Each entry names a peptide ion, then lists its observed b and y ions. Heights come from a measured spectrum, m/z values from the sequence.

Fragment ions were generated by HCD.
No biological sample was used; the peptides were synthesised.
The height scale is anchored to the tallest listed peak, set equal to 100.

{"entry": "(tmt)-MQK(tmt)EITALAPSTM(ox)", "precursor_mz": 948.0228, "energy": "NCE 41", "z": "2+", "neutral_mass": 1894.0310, "mzs": [1444.860, 1373.823, 1260.739, 1189.702, 1088.654, 975.570, 846.527, 722.934, 687.415, 630.873, 595.354, 522.223, 489.269, 451.186, 361.211, 354.133, 267.101, 166.053], "intensities": [2, 7, 17, 17, 11, 23, 10, 11, 32, 100, 89, 3, 9, 32, 11, 10, 44, 36], "assignment": ["b(9)+", "b(8)+", "b(7)+", "b(6)+", "b(5)+", "b(4)+", "b(3)+", "b(9)++", "b(8)++", "b(7)++", "b(6)++", "y(5)+", "b(2)+", "y(4)+", "b(1)+", "y(3)+", "y(2)+", "y(1)+"]}

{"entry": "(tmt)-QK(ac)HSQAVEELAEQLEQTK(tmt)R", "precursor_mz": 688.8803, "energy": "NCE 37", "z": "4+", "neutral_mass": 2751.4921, "mzs": [1331.748, 1260.711, 1131.668, 1044.560, 1001.044, 951.521, 937.015, 901.497, 890.526, 880.484, 851.962, 787.441, 761.483, 752.425, 746.901, 722.920, 711.383, 666.378, 665.393, 654.841, 630.859, 590.320, 566.338, 528.334, 525.798, 502.309, 476.264, 445.766, 440.746, 381.245, 376.716, 358.229, 333.200, 175.119], "intensities": [7, 3, 5, 8, 5, 4, 35, 48, 7, 7, 89, 54, 7, 13, 4, 47, 7, 58, 28, 26, 23, 24, 21, 37, 19, 6, 100, 5, 91, 14, 55, 9, 49, 13], "assignment": ["y(9)+", "y(8)+", "y(7)+", "y(16)++", "y(15)++", "b(6)+", "y(14)++", "y(13)++", "y(5)+", "b(5)+", "y(12)++", "y(11)++", "y(4)+", "b(4)+", "b(11)++", "y(10)++", "b(10)++", "y(9)++", "b(3)+", "b(9)++", "y(8)++", "b(8)++", "y(7)++", "b(2)+", "b(7)++", "y(6)++", "b(6)++", "y(5)++", "b(5)++", "y(4)++", "b(4)++", "b(1)+", "b(3)++", "y(1)+"]}

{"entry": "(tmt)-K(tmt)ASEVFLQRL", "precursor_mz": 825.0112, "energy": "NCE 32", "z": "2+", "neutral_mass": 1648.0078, "mzs": [1361.819, 1233.761, 1120.677, 1062.594, 991.557, 973.608, 874.540, 775.482, 759.464, 681.413, 676.414, 658.465, 617.384, 587.428, 560.842, 487.308, 288.203], "intensities": [9, 17, 17, 30, 17, 22, 30, 30, 100, 48, 9, 13, 35, 39, 43, 26, 9], "assignment": ["b(8)+", "b(7)+", "b(6)+", "y(9)+", "y(8)+", "b(5)+", "b(4)+", "y(6)+", "b(9)++", "b(8)++", "y(5)+", "b(2)+", "b(7)++", "b(1)+", "b(6)++", "b(5)++", "y(2)+"]}

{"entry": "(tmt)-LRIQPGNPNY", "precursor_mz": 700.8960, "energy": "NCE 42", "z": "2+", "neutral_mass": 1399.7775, "mzs": [1008.615, 894.572, 740.498, 661.294, 612.439, 610.359, 553.338, 504.811, 499.355, 447.790, 419.279, 393.177, 343.254, 296.124, 182.081], "intensities": [66, 16, 31, 5, 16, 17, 33, 100, 18, 29, 6, 36, 16, 25, 9], "assignment": ["b(7)+", "b(6)+", "b(4)+", "y(6)+", "b(3)+", "b(9)++", "b(8)++", "b(7)++", "b(2)+", "b(6)++", "b(5)++", "y(3)+", "b(1)+", "y(2)+", "y(1)+"]}